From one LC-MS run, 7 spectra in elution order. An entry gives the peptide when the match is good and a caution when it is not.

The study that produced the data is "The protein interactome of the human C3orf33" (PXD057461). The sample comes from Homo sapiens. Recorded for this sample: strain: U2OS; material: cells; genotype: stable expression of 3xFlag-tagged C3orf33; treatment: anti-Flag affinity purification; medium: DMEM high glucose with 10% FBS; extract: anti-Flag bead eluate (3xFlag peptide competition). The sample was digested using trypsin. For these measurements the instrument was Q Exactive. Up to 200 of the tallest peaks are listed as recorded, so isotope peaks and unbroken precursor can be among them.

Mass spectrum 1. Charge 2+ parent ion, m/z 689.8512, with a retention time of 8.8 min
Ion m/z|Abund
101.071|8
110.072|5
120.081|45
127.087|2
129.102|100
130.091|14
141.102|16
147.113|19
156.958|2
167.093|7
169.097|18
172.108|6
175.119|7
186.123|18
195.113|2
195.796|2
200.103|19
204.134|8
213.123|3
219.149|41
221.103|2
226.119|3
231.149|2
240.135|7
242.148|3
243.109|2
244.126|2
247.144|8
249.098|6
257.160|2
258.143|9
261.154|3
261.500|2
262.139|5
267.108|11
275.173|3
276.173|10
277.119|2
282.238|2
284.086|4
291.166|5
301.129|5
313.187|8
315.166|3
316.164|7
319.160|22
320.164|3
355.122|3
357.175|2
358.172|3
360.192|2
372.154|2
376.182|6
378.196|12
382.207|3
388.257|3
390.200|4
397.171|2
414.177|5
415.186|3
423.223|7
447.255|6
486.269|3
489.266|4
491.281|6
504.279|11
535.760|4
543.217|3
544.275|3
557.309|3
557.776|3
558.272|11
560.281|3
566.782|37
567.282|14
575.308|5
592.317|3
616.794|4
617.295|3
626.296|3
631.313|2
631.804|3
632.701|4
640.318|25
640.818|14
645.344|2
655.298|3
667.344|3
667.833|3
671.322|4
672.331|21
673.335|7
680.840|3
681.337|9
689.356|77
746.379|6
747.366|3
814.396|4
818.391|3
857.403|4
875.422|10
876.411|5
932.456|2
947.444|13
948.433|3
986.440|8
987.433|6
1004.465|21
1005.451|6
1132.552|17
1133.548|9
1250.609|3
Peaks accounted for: none made
Sequence: no confident match

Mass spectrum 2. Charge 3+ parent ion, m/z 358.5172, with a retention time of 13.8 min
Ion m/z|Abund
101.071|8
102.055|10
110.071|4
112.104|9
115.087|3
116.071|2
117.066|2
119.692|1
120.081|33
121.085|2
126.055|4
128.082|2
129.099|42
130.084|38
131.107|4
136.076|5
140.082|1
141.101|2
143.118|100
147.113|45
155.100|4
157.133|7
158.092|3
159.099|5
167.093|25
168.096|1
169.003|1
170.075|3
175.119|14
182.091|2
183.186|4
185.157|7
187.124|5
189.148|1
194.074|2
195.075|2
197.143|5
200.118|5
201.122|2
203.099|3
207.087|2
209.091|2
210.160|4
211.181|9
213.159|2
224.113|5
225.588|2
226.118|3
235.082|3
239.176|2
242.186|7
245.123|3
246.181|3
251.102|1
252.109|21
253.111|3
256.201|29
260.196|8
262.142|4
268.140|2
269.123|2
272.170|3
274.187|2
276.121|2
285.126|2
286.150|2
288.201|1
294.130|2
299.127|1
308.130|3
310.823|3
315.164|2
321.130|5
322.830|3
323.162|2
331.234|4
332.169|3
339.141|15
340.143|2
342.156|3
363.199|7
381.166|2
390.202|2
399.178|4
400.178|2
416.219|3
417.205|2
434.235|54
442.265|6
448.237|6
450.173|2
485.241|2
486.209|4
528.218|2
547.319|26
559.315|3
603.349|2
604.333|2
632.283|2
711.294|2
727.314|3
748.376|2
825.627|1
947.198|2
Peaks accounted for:
m/z 147.113: y1
m/z 260.196: y2
m/z 331.234: y3
m/z 339.141: b3
m/z 170.075: b3 2+
m/z 486.209: b4
m/z 308.130: b5 2+
m/z 130.084: y1-NH3
m/z 242.186: y2-H2O
m/z 442.265: y4-NH3
m/z 485.241: y8-NH3 2+
m/z 321.130: b3-H2O
m/z 299.127: b5-H2O 2+
m/z 117.066: a2
m/z 399.178: internal GH(cam)F
m/z 528.218: internal GH(cam)FE
m/z 101.071: imm Q
m/z 102.055: imm E
m/z 110.071: imm H
m/z 120.081: imm F
m/z 121.085: imm F isotope
m/z 340.143: b3 isotope
m/z 400.178: internal GH(cam)F isotope
Sequence: SGH(cam)FEQAIK - 0.55; alternatively (cam)-SGHFEQAIK - 0.15; alternatively anything else - 0.30

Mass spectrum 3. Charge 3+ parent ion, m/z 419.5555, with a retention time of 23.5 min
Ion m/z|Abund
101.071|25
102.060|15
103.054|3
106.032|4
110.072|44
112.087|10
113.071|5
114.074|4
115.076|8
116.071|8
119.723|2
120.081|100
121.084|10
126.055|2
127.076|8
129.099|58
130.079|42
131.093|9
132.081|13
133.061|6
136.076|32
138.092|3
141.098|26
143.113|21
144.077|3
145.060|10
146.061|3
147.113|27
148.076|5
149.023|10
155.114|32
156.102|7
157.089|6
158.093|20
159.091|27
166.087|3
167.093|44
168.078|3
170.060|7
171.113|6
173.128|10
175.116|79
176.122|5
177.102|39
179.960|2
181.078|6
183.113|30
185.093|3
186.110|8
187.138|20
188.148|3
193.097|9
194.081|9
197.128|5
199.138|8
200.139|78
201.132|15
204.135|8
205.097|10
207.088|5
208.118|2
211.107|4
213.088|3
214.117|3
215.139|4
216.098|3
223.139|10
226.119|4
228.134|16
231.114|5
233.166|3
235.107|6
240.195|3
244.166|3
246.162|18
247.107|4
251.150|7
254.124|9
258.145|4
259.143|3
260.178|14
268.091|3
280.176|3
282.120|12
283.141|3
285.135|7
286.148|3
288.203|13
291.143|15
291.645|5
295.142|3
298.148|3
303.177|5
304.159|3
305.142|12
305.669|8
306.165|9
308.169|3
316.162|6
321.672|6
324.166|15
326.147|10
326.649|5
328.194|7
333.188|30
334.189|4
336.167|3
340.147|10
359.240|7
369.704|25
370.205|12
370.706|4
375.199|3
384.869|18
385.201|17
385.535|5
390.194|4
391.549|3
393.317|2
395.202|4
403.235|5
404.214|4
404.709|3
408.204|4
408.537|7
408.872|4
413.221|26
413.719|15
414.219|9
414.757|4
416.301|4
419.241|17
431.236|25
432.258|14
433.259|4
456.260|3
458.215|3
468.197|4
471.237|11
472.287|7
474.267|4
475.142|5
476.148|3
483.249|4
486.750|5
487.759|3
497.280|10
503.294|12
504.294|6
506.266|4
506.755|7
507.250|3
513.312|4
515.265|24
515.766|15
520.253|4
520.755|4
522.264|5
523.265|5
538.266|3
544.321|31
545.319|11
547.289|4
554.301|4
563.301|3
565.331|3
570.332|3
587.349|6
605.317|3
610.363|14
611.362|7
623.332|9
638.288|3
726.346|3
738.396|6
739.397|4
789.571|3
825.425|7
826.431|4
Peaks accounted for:
m/z 175.116: y1
m/z 303.177: y2
m/z 431.236: y3
m/z 544.321: y4
m/z 738.396: y5
m/z 369.704: y5 2+
m/z 825.425: y6
m/z 413.221: y6 2+
m/z 486.750: y7 2+
m/z 515.265: y8 2+
m/z 228.134: b2
m/z 158.093: y1-NH3
m/z 286.148: y2-NH3
m/z 404.214: y6-H2O 2+
m/z 506.266: y8-H2O 2+
m/z 506.755: y8-NH3 2+
m/z 563.301: y9-NH3 2+
m/z 211.107: b2-NH3
m/z 404.709: b7-H2O 2+
m/z 200.139: a2
m/z 370.205: internal LQQ
m/z 395.202: internal SH(cam)L
m/z 523.265: internal SH(cam)LQ
m/z 101.071: imm Q
m/z 110.072: imm H
m/z 112.087: imm R-NH3
m/z 120.081: imm F
m/z 121.084: imm F isotope
m/z 413.719: y6 2+ isotope
m/z 414.219: y6 2+ 2nd isotope
m/z 515.766: y8 2+ isotope
m/z 739.397: y5 isotope
m/z 826.431: y6 isotope
Sequence: NIGFSH(cam)LQQR - 0.90
Monoisotopic mass: 1255.6422 Da | Precursor mass error: +2.0 ppm | From protein: Fanconi anemia group D2 protein (FANCD2, Q9BXW9) | Protein positions: 998-1007

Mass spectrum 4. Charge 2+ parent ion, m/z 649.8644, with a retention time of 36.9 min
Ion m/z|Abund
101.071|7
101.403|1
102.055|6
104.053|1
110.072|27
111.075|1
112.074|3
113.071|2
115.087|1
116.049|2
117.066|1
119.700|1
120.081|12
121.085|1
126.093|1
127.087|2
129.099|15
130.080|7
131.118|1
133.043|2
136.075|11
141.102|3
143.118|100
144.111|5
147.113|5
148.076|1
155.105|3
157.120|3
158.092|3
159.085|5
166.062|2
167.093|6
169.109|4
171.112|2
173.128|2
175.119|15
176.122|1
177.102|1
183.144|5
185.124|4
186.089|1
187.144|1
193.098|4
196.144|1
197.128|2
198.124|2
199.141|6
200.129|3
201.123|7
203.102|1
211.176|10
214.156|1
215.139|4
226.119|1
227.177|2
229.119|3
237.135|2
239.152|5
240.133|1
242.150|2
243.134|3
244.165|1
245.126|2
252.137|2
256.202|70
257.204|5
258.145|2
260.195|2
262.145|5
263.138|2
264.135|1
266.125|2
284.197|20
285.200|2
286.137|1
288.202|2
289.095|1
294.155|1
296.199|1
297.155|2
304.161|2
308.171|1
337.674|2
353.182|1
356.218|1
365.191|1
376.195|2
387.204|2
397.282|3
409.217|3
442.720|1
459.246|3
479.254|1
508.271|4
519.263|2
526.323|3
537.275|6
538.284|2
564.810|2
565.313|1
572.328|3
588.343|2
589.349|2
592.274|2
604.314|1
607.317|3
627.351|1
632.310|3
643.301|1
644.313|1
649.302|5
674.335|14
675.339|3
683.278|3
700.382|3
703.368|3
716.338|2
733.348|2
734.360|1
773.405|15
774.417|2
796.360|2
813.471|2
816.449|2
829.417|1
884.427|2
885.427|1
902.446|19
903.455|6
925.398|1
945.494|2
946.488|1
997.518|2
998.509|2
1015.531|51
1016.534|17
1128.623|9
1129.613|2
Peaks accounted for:
m/z 175.119: y1
m/z 409.217: y3
m/z 537.275: y4
m/z 674.335: y5
m/z 337.674: y5 2+
m/z 773.405: y6
m/z 387.204: y6 2+
m/z 902.446: y7
m/z 1015.531: y8
m/z 508.271: y8 2+
m/z 1128.623: y9
m/z 564.810: y9 2+
m/z 171.112: b1
m/z 284.197: b2
m/z 397.282: b3
m/z 526.323: b4
m/z 158.092: y1-NH3
m/z 245.126: y2-NH3
m/z 519.263: y4-H2O
m/z 884.427: y7-H2O
m/z 442.720: y7-H2O 2+
m/z 997.518: y8-H2O
m/z 998.509: y8-NH3
m/z 143.118: a1
m/z 256.202: a2
m/z 201.123: internal EV-CO
m/z 215.139: internal LE-CO
m/z 227.177: internal IL
m/z 229.119: internal EV
m/z 237.135: internal VH
m/z 243.134: internal LE
m/z 266.125: internal HQ
m/z 356.218: internal ILE
m/z 365.191: internal VHQ
m/z 101.071: imm Q
m/z 102.055: imm E
m/z 110.072: imm H
m/z 120.081: imm F
m/z 111.075: imm H isotope
m/z 121.085: imm F isotope
m/z 176.122: y1 isotope
m/z 257.204: a2 isotope
m/z 285.200: b2 isotope
m/z 565.313: y9 2+ isotope
m/z 675.339: y5 isotope
m/z 885.427: y7-H2O isotope
m/z 903.455: y7 isotope
m/z 1016.534: y8 isotope
Sequence: (cam)-LILEVHQFSR - 0.80; alternatively anything else - 0.20

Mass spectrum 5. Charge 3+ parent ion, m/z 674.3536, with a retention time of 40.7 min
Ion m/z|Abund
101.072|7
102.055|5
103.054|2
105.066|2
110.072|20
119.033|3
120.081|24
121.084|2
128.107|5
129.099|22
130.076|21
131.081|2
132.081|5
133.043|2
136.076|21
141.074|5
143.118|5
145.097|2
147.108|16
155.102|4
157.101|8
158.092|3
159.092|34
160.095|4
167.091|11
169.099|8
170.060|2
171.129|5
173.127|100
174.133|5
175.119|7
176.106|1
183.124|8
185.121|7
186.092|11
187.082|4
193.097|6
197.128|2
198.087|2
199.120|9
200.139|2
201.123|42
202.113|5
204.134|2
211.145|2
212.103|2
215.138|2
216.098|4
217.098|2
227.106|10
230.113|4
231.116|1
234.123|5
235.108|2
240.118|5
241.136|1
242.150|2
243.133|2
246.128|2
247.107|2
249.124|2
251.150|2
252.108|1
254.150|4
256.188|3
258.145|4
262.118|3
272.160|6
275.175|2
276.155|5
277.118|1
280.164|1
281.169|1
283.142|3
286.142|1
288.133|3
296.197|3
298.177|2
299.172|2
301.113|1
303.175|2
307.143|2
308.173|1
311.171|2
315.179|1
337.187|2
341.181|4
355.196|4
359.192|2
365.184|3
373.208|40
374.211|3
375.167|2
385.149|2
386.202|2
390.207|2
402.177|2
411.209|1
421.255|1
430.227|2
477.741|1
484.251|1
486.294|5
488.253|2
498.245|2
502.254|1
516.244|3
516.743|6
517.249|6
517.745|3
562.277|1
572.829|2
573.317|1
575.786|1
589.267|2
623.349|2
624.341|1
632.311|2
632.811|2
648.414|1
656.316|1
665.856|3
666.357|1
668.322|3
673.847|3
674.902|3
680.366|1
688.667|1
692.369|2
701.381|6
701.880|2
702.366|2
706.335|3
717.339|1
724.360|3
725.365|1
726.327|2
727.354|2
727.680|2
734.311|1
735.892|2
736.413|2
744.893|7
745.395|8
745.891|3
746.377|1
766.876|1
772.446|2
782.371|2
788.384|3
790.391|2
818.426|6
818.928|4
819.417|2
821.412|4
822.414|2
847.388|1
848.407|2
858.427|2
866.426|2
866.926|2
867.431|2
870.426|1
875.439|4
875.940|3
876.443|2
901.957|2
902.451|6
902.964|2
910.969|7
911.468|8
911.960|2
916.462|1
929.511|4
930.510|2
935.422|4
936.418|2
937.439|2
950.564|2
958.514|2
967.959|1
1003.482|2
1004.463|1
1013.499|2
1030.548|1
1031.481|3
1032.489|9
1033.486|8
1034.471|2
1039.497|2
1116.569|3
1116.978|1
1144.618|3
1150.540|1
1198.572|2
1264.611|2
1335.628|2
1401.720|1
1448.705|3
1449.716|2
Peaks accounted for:
m/z 276.155: y2
m/z 373.208: y3
m/z 486.294: y4
m/z 623.349: y5
m/z 950.564: y8
m/z 572.829: y9 2+
m/z 665.856: y11 2+
m/z 701.381: y12 2+
m/z 744.893: y13 2+
m/z 818.426: y14 2+
m/z 875.439: y15 2+
m/z 910.969: y16 2+
m/z 201.123: b2
m/z 272.160: b3
m/z 386.202: b4
m/z 258.145: y2-H2O
m/z 355.196: y3-H2O
m/z 303.175: y5-H2O 2+
m/z 692.369: y12-H2O 2+
m/z 735.892: y13-H2O 2+
m/z 901.957: y16-H2O 2+
m/z 902.451: y16-NH3 2+
m/z 958.514: y17-H2O 2+
m/z 254.150: b3-H2O
m/z 516.244: b5-NH3
m/z 173.127: a2
m/z 197.128: internal TI-H2O
m/z 198.087: internal SAG-H2O
m/z 211.145: internal LP
m/z 215.138: internal TI
m/z 216.098: internal SAG
m/z 217.098: internal FS-H2O
m/z 234.123: internal NF-CO
m/z 235.108: internal FS
m/z 251.150: internal LH
m/z 262.118: internal NF
m/z 299.172: internal LAN
m/z 102.055: imm E
m/z 110.072: imm H
m/z 120.081: imm F
m/z 121.084: imm F isotope
m/z 374.211: y3 isotope
m/z 666.357: y11 2+ isotope
m/z 701.880: y12 2+ isotope
m/z 745.395: y13 2+ isotope
m/z 745.891: y13 2+ 2nd isotope
m/z 818.928: y14 2+ isotope
m/z 875.940: y15 2+ isotope
m/z 876.443: y15 2+ 2nd isotope
m/z 911.468: y16 2+ isotope
Sequence: SLANFSAGEH(cam)TILHLPEK - 0.60; alternatively SLANFSAGE(cam)HTILHLPEK - 0.10; alternatively anything else - 0.30

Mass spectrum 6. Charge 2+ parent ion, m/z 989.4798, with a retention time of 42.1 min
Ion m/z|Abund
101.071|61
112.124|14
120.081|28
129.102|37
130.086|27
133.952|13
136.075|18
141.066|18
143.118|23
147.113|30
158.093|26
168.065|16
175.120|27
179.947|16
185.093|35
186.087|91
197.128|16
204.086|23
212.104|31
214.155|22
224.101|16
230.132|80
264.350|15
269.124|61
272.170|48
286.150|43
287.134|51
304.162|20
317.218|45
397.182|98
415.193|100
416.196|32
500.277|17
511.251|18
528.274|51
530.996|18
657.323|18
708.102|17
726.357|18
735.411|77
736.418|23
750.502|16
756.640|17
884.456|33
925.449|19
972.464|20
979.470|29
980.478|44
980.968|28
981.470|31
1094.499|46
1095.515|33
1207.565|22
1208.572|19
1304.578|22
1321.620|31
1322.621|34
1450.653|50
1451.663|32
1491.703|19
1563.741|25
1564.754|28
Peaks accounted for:
m/z 147.113: y1
m/z 317.218: y3
m/z 735.411: y6
m/z 979.470: y8
m/z 1094.499: y9
m/z 1321.620: y11
m/z 1450.653: y12
m/z 1563.741: y13
m/z 925.449: y16 2+
m/z 186.087: b2
m/z 287.134: b3
m/z 415.193: b4
m/z 528.274: b5
m/z 657.323: b6
m/z 884.456: b8
m/z 129.102: y1-H2O
m/z 130.086: y1-NH3
m/z 269.124: b3-H2O
m/z 397.182: b4-H2O
m/z 511.251: b5-NH3
m/z 101.071: a1
m/z 158.093: a2
m/z 500.277: a5
m/z 980.478: precursor-H2O 2+
m/z 980.968: precursor-NH3 2+
m/z 120.081: imm F
m/z 416.196: b4 isotope
m/z 736.418: y6 isotope
m/z 981.470: precursor-NH3 2+ isotope
m/z 1322.621: y11 isotope
m/z 1451.663: y12 isotope
m/z 1564.754: y13 isotope
Sequence: (cam)-AGTQIENIDEDFRDGLK - 0.90
Monoisotopic mass: 1976.9439 Da | Precursor mass error: +0.6 ppm | From protein: Alpha-actinin-4 (ACTN4, O43707) | Protein positions: 67-83

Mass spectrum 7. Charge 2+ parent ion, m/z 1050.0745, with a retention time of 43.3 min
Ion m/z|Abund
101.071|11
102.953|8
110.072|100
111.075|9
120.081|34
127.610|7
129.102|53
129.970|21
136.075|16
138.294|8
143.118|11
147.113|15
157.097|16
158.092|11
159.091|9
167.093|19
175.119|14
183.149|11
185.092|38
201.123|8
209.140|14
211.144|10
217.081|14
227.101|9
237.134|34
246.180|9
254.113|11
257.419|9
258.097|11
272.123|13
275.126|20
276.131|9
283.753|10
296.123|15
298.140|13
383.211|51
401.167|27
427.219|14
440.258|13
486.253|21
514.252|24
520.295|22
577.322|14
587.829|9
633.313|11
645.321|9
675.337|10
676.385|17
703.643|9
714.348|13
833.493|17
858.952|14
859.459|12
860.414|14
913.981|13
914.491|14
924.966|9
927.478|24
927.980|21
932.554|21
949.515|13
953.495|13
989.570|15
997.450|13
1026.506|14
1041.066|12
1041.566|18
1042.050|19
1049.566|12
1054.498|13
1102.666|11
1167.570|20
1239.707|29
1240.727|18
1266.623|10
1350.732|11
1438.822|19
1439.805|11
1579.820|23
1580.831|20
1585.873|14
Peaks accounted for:
m/z 147.113: y1
m/z 246.180: y2
m/z 520.295: y4
m/z 833.493: y7
m/z 932.554: y8
m/z 1239.707: y10
m/z 1438.822: y12
m/z 1585.873: y13
m/z 185.092: b2
m/z 272.123: b3
m/z 401.167: b4
m/z 514.252: b5
m/z 860.414: b8
m/z 1054.498: b9
m/z 1167.570: b10
m/z 1266.623: b11
m/z 1579.820: b14
m/z 858.952: b15 2+
m/z 927.478: b16 2+
m/z 129.102: y1-H2O
m/z 1350.732: y11-NH3
m/z 949.515: y16-NH3 2+
m/z 254.113: b3-H2O
m/z 714.348: b7-H2O
m/z 675.337: b12-H2O 2+
m/z 157.097: a2
m/z 486.253: a5
m/z 1041.066: precursor-H2O 2+
m/z 1041.566: precursor-NH3 2+
m/z 201.123: internal VT
m/z 209.140: internal VH-CO
m/z 217.081: internal SE
m/z 237.134: internal VH
m/z 275.126: internal HH
m/z 427.219: internal PSEL
m/z 645.321: internal PSELFA
m/z 101.071: imm Q
m/z 110.072: imm H
m/z 120.081: imm F
m/z 111.075: imm H isotope
m/z 276.131: internal HH isotope
m/z 859.459: b15 2+ isotope
m/z 927.980: b16 2+ isotope
m/z 1580.831: b14 isotope
Sequence: SPSELFAQH(cam)IVTIVHHVK - 0.50; alternatively SPSELFAQHIVTIVHH(cam)VK - 0.15; alternatively anything else - 0.35